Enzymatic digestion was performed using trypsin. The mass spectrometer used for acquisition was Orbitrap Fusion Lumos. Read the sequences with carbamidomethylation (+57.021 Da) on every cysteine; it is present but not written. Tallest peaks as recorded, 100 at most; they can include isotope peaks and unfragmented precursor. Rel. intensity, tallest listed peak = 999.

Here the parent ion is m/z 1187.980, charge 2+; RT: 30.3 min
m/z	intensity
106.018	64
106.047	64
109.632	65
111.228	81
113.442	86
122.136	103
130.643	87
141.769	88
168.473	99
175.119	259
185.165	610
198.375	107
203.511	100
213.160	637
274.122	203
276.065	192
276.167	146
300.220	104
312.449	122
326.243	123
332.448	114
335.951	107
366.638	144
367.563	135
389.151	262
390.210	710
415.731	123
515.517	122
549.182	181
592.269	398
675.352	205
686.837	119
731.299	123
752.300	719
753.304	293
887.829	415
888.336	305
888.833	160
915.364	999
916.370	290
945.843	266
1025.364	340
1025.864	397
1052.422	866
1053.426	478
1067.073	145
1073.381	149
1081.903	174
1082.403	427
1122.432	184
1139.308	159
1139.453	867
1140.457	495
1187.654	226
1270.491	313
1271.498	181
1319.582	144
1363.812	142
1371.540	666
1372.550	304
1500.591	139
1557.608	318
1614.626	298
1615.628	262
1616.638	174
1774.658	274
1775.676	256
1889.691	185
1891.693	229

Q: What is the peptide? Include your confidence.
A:
1. LVLCDCGGETMSHYCSDNTR (prob. 99%)

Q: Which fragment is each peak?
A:
ion	m/z
y1	175.119
a2	185.165
b2	213.160
int. LC	274.122
int. CD	276.065
y2	276.167
b3	326.243
int. LCD	389.151
y3	390.210
int. LCDC	549.182
y5	592.269
y6	752.300
y6 M+1	753.304
y15^2	887.829
y15^2 M+1	888.336
y15^2 M+2	888.833
y7	915.364
y7 M+1	916.370
y17^2	1025.364
y17^2 M+1	1025.864
y8	1052.422
y8 M+1	1053.426
y18-17^2	1073.381
y18^2	1081.903
y18^2 M+1	1082.403
y9-17	1122.432
y9	1139.453
y9 M+1	1140.457
y10	1270.491
y10 M+1	1271.498
y11	1371.540
y11 M+1	1372.550
y12	1500.591
y13	1557.608
y14	1614.626
y14 M+1	1615.628
y14 M+2	1616.638
y15	1774.658
y15 M+1	1775.676
y16	1889.691

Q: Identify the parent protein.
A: Xaa-Pro aminopeptidase (PIOMA14_I_0213, A0A0S3UGU5), residues 249 to 268 (other genes whose proteins hold it: 13).

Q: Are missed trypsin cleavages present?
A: Zero.

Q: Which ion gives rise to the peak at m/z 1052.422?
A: At m/z 1052.422 the ion is y8, which denotes the last 8 residues (HYCSDNTR), charge 1+.

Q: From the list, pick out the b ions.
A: b2 and b3.